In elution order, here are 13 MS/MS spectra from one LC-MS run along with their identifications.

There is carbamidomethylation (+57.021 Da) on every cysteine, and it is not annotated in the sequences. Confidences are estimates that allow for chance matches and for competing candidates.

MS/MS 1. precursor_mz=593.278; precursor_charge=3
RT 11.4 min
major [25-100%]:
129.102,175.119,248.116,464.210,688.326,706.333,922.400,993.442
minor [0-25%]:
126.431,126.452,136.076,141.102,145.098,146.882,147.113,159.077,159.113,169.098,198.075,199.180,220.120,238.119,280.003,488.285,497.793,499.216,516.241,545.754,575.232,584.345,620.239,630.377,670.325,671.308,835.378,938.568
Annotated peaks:
175.119 y_1 +R
464.210 y_4 +SSD
706.333 y_6 +LE
835.378 y_7 +E
922.400 y_8 +S
993.442 y_9 +A
545.754 y_10++ +P
688.326 b_7
145.098 a_2
141.102 int. AP-CO
159.077 int. AS
169.098 int. AP
Top candidate: TAKDSNAPASELESSDR (prob. 0.90)
Molecular formula: C70H116N22O32; Protein: 26S proteasome regulatory subunit 4 homolog (SMACR_03926, A0A8S8ZW13); Protein positions: 94-110

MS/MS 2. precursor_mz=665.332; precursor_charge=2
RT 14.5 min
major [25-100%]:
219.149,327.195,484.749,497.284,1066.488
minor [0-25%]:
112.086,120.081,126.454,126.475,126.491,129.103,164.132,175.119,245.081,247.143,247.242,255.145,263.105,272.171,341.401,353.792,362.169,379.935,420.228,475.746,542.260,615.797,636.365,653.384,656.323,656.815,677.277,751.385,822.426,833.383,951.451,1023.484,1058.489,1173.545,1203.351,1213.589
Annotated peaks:
175.119 y_1 +R
272.171 y_2 +P
497.284 y_4 +PQ
653.384 y_5 +R
327.195 y_5++
420.228 y_7++ +AD
484.749 y_8++ +E
542.260 y_9++ +D
615.797 y_10++ +F
247.143 b_2 +VF
362.169 b_3 +D
677.277 b_6 +EAD
833.383 b_7 +R
1058.489 b_9 +PQ
255.145 y_2-NH3
751.385 y_6-NH3
822.426 y_7-NH3
475.746 y_8-H2O++
1066.488 y_9-NH3
219.149 a_2
656.323 parent-H2O++
656.815 parent-NH3++
112.086 R-NH3 immonium
120.081 F immonium
Top candidate: VFDEADRPQPR (prob. 0.99)
Molecular formula: C57H88N18O19; Protein: Aspartate-semialdehyde dehydrogenase (SMACR_01246, A0A8S8ZET6); Protein positions: 296-306

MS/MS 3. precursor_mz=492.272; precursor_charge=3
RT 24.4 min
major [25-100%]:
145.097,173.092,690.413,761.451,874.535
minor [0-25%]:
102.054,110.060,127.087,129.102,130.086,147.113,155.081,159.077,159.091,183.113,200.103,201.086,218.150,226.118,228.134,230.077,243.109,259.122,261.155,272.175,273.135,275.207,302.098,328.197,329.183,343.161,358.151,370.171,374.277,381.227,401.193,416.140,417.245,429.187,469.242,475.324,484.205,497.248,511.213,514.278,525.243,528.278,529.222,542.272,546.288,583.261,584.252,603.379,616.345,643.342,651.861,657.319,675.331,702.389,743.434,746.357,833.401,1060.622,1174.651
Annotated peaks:
147.113 y_1 +K
275.207 y_2 +K
374.277 y_3 +V
475.324 y_4 +T
603.379 y_5 +Q
690.413 y_6 +S
761.451 y_7 +A
381.227 y_7++
874.535 y_8 +I
1060.622 y_9 +W
1174.651 y_10 +N
616.345 y_11++ +G
651.861 y_12++ +A
702.389 y_13++ +T
173.092 b_2 +AT
129.102 y_1-H2O
130.086 y_1-NH3
743.434 y_7-H2O
643.342 y_12-NH3++
155.081 b_2-H2O
226.118 b_3-H2O
583.261 b_6-H2O
584.252 b_6-NH3
145.097 a_2
159.077 int. AS
243.109 int. AGN
329.183 int. QTV
358.151 int. GNW
429.187 int. AGNW
159.091 W immonium
Top candidate: ATAGNWIASQTVKK (prob. 0.99)
Molecular formula: C65H107N19O20; Protein: Proteasome subunit beta (SMACR_02780, A0A8S8ZVE2); Protein positions: 89-102
Likely co-fragmented peptide: INDEGLSAEEAQAK, charge 3, m/z 492.24; its peaks: y_2 218.150, b_2 228.134, b_3 343.161, y_4 417.245, b_5 529.222, y_5 546.288, y_6 675.331, y_8 833.401

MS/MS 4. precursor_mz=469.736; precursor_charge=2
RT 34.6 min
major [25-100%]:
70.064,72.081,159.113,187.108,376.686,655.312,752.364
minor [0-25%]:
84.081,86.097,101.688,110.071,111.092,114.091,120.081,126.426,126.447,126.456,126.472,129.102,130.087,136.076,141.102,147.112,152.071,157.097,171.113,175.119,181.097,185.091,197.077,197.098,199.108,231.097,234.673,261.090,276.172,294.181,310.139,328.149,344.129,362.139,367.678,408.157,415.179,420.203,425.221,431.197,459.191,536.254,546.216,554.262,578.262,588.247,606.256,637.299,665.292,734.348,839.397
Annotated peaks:
147.112 y_1 +K
294.181 y_2 +F
425.221 y_3 +M
554.262 y_4 +E
655.312 y_5 +T
752.364 y_6 +P
376.686 y_6++
839.397 y_7 +S
420.203 y_7++
187.108 b_2 +VS
129.102 y_1-H2O
130.087 y_1-NH3
276.172 y_2-H2O
536.254 y_4-H2O
637.299 y_5-H2O
734.348 y_6-H2O
367.678 y_6-H2O++
159.113 a_2
157.097 int. SP-CO
171.113 int. PT-CO
181.097 int. PT-H2O
185.091 int. SP
199.108 int. PT
231.097 int. TE
261.090 int. EM
310.139 int. PTE-H2O
328.149 int. PTE
344.129 int. TEM-H2O
362.139 int. TEM
408.157 int. EMF
415.179 int. SPTE
459.191 int. PTEM
606.256 int. PTEMF
70.064 P immonium
72.081 V immonium
84.081 K-NH3 immonium
120.081 F immonium
Top candidate: VSPTEMFK (prob. 0.99)
Molecular formula: C42H67N9O13S; Protein: cysteine--tRNA ligase (SMACR_03362, A0A8S8ZV43); Protein positions: 796-803

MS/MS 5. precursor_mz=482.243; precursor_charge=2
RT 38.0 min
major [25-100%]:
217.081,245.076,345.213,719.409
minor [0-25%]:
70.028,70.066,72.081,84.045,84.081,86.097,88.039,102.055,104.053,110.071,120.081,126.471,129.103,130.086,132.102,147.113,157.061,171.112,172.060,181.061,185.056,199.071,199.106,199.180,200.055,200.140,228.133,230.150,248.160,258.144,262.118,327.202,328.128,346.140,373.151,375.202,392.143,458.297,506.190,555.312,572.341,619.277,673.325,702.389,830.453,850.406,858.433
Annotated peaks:
147.113 y_1 +K
248.160 y_2 +T
345.213 y_3 +P
458.297 y_4 +I
572.341 y_5 +N
719.409 y_6 +F
245.076 b_2 +DE
392.143 b_3 +F
506.190 b_4 +N
619.277 b_5 +I
129.103 y_1-H2O
130.086 y_1-NH3
230.150 y_2-H2O
327.202 y_3-H2O
555.312 y_5-NH3
702.389 y_6-NH3
88.039 a_1
217.081 a_2
171.112 int. PT-CO
199.106 int. PT
200.140 int. NI-CO
228.133 int. NI
262.118 int. FN
375.202 int. FNI
70.066 P immonium
84.045 E-H2O immonium
84.081 K-NH3 immonium
86.097 L/I immonium
102.055 E immonium
120.081 F immonium
Top candidate: DEFNIPTK (prob. 0.99)
Molecular formula: C43H66N10O15; Protein: Kynureninase (BNA5, A0A8S8ZVG0); Protein positions: 50-57

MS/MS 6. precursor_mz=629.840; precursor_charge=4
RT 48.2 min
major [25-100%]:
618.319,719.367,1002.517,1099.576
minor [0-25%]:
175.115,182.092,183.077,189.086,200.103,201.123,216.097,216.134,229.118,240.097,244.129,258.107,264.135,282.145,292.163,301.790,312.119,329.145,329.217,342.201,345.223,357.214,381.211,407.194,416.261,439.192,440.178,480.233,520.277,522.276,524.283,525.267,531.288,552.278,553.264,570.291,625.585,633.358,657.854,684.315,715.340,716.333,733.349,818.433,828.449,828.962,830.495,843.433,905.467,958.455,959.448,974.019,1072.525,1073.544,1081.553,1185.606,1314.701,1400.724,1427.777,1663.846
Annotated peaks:
345.223 y_3 +AVR
416.261 y_4 +A
531.288 y_5 +D
618.319 y_6 +S
719.367 y_7 +T
818.433 y_8 +V
905.467 y_9 +S
1002.517 y_10 +P
1099.576 y_11 +P
1314.701 y_13 +SK
657.854 y_13++
1427.777 y_14 +I
828.449 y_16++ +DI
974.019 y_18++ +YK
200.103 b_2 +QA
329.145 b_3 +E
570.291 b_5 +QI
733.349 b_6 +Y
1081.553 y_11-H2O
182.092 b_2-H2O
183.077 b_2-NH3
312.119 b_3-NH3
439.192 b_4-H2O
440.178 b_4-NH3
552.278 b_5-H2O
553.264 b_5-NH3
715.340 b_6-H2O
843.433 b_7-H2O
958.455 b_8-H2O
959.448 b_8-NH3
1072.525 b_9-NH3
1185.606 b_10-NH3
1400.724 b_12-NH3
625.585 parent-NH3++++
189.086 int. TS
201.123 int. IS
216.134 int. SK
229.118 int. DI
240.097 int. EQ-H2O
244.129 int. KD
258.107 int. EQ
264.135 int. PPS-H2O
282.145 int. PPS
292.163 int. YK
329.217 int. ISK
342.201 int. DII
357.214 int. KDI
381.211 int. PPSV
407.194 int. YKD
520.277 int. IYKD
Top candidate: QAEQIYKDIISKPPSVTSDAAVR (prob. 0.99)
Molecular formula: C110H182N30O37; Protein: PCI domain-containing protein (SMACR_02340, A0A8S8ZYV4); Protein positions: 23-45

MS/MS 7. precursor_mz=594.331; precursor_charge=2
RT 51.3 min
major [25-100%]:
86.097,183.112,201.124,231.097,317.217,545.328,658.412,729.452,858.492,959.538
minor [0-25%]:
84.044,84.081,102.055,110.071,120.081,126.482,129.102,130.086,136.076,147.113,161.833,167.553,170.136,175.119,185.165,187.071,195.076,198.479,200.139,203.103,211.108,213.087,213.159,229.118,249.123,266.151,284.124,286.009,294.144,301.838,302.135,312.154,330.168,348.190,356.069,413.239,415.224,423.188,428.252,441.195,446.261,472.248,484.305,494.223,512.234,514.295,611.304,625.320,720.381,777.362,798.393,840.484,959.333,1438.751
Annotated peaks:
147.113 y_1 +K
317.217 y_3 +GL
446.261 y_4 +E
545.328 y_5 +V
658.412 y_6 +L
729.452 y_7 +A
858.492 y_8 +E
959.538 y_9 +T
229.118 b_2 +EV
330.168 b_3 +T
129.102 y_1-H2O
130.086 y_1-NH3
428.252 y_4-H2O
840.484 y_8-H2O
211.108 b_2-H2O
312.154 b_3-H2O
441.195 b_4-H2O
512.234 b_5-H2O
625.320 b_6-H2O
102.055 a_1
201.124 a_2
185.165 int. LV-CO
187.071 int. EG
203.103 int. TE-CO
213.087 int. TE-H2O
213.159 int. LV
231.097 int. TE
284.124 int. TEA-H2O
302.135 int. TEA
413.239 int. EALV
84.044 E-H2O immonium
84.081 K-NH3 immonium
86.097 L/I immonium
Top candidate: EVTEALVEGLK (prob. 0.99)
Molecular formula: C52H90N12O19; Protein: Uncharacterized protein (SMACR_05305, A0A8S8ZWL5); Protein positions: 338-348

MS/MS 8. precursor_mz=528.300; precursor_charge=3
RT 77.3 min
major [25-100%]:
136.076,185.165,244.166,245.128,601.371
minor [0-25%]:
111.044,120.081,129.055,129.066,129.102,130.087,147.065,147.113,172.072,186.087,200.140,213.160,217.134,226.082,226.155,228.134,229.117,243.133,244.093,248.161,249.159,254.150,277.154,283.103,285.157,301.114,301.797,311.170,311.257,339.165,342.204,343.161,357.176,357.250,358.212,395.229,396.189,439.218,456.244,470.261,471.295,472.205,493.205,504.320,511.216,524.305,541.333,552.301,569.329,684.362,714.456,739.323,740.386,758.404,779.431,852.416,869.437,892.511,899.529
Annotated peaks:
147.113 y_1 +K
244.166 y_2 +P
357.250 y_3 +L
504.320 y_4 +F
601.371 y_5 +P
714.456 y_6 +L
899.529 y_8 +GQ
213.160 b_2 +VI
342.204 b_3 +E
456.244 b_4 +N
569.329 b_5 +L
684.362 b_6 +D
869.437 b_8 +GQ
129.102 y_1-H2O
130.087 y_1-NH3
226.155 y_2-H2O
439.218 b_4-NH3
552.301 b_5-NH3
852.416 b_8-NH3
185.165 a_2
541.333 a_5
186.087 int. GQ
200.140 int. NL-CO
217.134 int. PF-CO
226.082 int. EN-H2O
228.134 int. NL
229.117 int. LD
243.133 int. IE
244.093 int. EN
245.128 int. PF
301.114 int. DGQ
339.165 int. IEN-H2O
343.161 int. NLD
357.176 int. IEN
358.212 int. LPF
470.261 int. IENL
471.295 int. LPFL
472.205 int. ENLD
120.081 F immonium
Top candidate: VIENLDGQLPFLPK (prob. 0.99)
Molecular formula: C74H119N17O21; Protein: Mannose-6-phosphate isomerase (SMACR_09165, A0A8S8ZWY9); Protein positions: 87-100

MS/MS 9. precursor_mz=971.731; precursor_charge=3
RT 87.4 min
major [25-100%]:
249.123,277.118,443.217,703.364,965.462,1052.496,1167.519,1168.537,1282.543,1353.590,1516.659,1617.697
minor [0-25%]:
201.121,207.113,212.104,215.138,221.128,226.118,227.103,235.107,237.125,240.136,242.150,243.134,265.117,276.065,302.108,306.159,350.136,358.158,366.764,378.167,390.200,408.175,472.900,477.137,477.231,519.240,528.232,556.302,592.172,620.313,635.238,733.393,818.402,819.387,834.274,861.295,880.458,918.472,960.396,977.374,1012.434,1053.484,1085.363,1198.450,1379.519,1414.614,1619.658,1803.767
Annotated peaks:
306.159 y_2 +MR
443.217 y_3 +H
556.302 y_4 +I
703.364 y_5 +F
818.402 y_6 +D
965.462 y_7 +F
1052.496 y_8 +S
1167.519 y_9 +D
1282.543 y_10 +D
1353.590 y_11 +A
1516.659 y_12 +Y
1617.697 y_13 +T
1803.767 y_14 +W
277.118 b_2 +FE
390.200 b_3 +L
519.240 b_4 +E
977.374 b_8-H2O
1379.519 b_11-H2O
249.123 a_2
207.113 int. YA-CO
215.138 int. EL-CO
235.107 int. YA
237.125 int. TY-CO
243.134 int. EL
265.117 int. TY
276.065 int. DC
350.136 int. YAD
358.158 int. LED
477.137 int. DCNS
Top candidate: FELEDCNSDWTYADDSFDFIHMR (prob. 0.99)
Molecular formula: C128H173N31O44S2; Protein: S-adenosyl-L-methionine-dependent methyltransferase (SMACR_09972, A0A8S8ZF70); Protein positions: 232-254

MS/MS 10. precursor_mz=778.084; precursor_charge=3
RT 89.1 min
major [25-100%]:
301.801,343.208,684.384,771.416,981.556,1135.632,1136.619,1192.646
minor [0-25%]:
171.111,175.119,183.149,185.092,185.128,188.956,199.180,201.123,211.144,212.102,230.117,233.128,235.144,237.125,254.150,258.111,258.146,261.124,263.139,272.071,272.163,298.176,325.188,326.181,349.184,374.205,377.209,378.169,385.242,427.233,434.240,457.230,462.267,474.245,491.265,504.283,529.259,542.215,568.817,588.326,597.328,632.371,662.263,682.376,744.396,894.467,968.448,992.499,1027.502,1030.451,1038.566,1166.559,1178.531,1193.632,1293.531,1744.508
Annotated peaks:
175.119 y_1 +R
343.208 y_3 +PA
474.245 y_4 +M
684.384 y_6 +PL
771.416 y_7 +S
981.556 y_9 +PL
1038.566 y_10 +G
1135.632 y_11 +P
1192.646 y_12 +G
185.128 b_2 +AL
272.163 b_3 +S
529.259 b_6 +AAD
1027.502 b_11
326.181 y_3-NH3
377.209 y_7-H2O++
434.240 y_8-NH3++
254.150 b_3-H2O
325.188 b_4-H2O
171.111 int. GL
183.149 int. PL-CO
185.092 int. SP
201.123 int. LS
211.144 int. PL
212.102 int. GPG
298.176 int. PLS
Top candidate: ALSAADLEQAGLGPGPLSPLMPAR (prob. 0.99)
Molecular formula: C102H170N28O32S; Protein: Uncharacterized protein (SMACR_07192, A0A8S8ZLY6); Protein positions: 874-897

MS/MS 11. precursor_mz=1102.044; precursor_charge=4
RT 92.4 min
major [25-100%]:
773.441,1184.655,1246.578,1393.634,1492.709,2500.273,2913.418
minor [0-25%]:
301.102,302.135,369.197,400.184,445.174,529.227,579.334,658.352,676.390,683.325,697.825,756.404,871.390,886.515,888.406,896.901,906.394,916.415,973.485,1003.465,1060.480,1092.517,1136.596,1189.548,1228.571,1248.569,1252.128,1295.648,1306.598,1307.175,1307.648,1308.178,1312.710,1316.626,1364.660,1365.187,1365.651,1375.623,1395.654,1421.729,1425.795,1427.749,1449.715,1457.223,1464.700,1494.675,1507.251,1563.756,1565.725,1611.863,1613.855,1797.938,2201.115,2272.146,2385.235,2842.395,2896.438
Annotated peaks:
369.197 y_3 +HGR
579.334 y_5 +PL
676.390 y_6 +P
773.441 y_7 +P
886.515 y_8 +L
1184.655 y_11 +PNS
1312.710 y_12 +Q
1425.795 y_13 +L
1611.863 y_14 +W
1797.938 y_15 +W
2201.115 y_19
2272.146 y_20 +A
1136.596 y_20++
2385.235 y_21 +L
2500.273 y_22 +D
1307.175 y_23++ +I
2842.395 y_25 +ND
1421.729 y_25++
2913.418 y_26 +A
1457.223 y_26++
302.135 b_3 +SVD
658.352 b_6 +VTR
973.485 b_9 +PSM
1189.548 b_11 +ES
1246.578 b_12 +G
1393.634 b_13 +F
1492.709 b_14 +V
1563.756 b_15 +A
896.901 b_17++ +ND
756.404 y_7-NH3
2896.438 y_26-NH3
1228.571 b_12-H2O
1375.623 b_13-H2O
888.406 b_17-NH3++
1365.651 a_13
400.184 int. VAND
445.174 int. PSME
Top candidate: SVDVTRPSMESGFVANDIDLASQSTWWLQPNSLPPPLHGR (prob. 0.99)
Molecular formula: C195H298N54O61S; Protein: SH3 domain-containing protein (SMACR_07376, A0A8S8ZRZ9); Protein positions: 913-952

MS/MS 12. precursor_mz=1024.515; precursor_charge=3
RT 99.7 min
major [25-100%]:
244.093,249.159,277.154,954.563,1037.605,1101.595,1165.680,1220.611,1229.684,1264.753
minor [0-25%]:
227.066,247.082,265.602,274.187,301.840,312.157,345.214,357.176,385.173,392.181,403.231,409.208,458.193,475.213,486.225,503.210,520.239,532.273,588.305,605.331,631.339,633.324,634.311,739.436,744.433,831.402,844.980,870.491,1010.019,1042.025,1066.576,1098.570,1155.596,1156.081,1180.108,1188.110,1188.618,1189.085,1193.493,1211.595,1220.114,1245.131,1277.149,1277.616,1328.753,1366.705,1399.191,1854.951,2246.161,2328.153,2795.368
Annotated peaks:
274.187 y_2 +VR
403.231 y_3 +E
532.273 y_4 +E
631.339 y_5 +V
744.433 y_6 +L
954.563 y_8 +PL
1101.595 y_9 +M(+15.99)
1229.684 y_10 +K
1328.753 y_11 +V
844.980 y_14++ +FNV
1155.596 y_19++
1220.114 y_20++ +E
2795.368 y_23 +DQI
277.154 b_2 +YL
392.181 b_3 +D
520.239 b_4 +Q
633.324 b_5 +I
1037.605 y_9-CH4SO
1264.753 y_11-CH4SO
2246.161 y_19-CH4SO
1188.110 y_20-CH4SO++
1211.595 y_20-NH3++
503.210 b_4-NH3
249.159 a_2
605.331 a_5
244.093 int. DQ
357.176 int. LDQ
1188.618 y_20-CH4SO++ iso1
1220.611 y_20++ iso1
Top candidate: YLDQIEDLYDDFNVVKM(+15.99)PLLVEEVR (prob. 0.99)
Molecular formula: C139H215N31O45S; Protein: ArsA/GET3 Anion-transporting ATPase-like domain-containing protein (SMACR_06616, A0A8S8ZQ68); Protein positions: 295-319

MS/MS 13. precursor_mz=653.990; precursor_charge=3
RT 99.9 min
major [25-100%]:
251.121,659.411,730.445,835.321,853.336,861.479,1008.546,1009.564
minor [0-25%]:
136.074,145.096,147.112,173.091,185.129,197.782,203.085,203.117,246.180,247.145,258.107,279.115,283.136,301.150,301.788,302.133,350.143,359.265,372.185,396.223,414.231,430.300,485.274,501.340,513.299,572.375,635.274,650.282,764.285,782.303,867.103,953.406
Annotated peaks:
147.112 y_1 +K
246.180 y_2 +V
359.265 y_3 +L
430.300 y_4 +A
501.340 y_5 +A
572.375 y_6 +A
659.411 y_7 +S
730.445 y_8 +A
861.479 y_9 +M
1008.546 y_10 +F
173.091 b_2 +TA
302.133 b_3 +E
782.303 b_7
853.336 b_8 +A
764.285 b_7-H2O
835.321 b_8-H2O
145.096 a_2
185.129 int. AL
203.085 int. MA
247.145 int. VF
251.121 int. FM-CO
258.107 int. DAA
279.115 int. FM
301.150 int. ASAA
136.074 Y immonium
Top candidate: TAEMYDAAVFMASAAALVK (prob. 0.99)
Molecular formula: C87H138N20O27S2; Protein: HypA protein (SMACR_02639, A0A8S9A2Q6); Protein positions: 356-374

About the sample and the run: Organism(s): Sordaria macrospora. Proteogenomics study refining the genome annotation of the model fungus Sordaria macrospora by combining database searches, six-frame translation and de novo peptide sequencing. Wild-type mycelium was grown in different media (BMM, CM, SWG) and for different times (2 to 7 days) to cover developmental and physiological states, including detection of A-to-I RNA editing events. Experimental condition: strain: R19027 (wild type); genotype: wild type; genome: PRJNA391581; material: mycelium; time: 7 days; medium: BMM liquid medium; method: trypsin digestion, pH 8. The proteins had been digested by trypsin.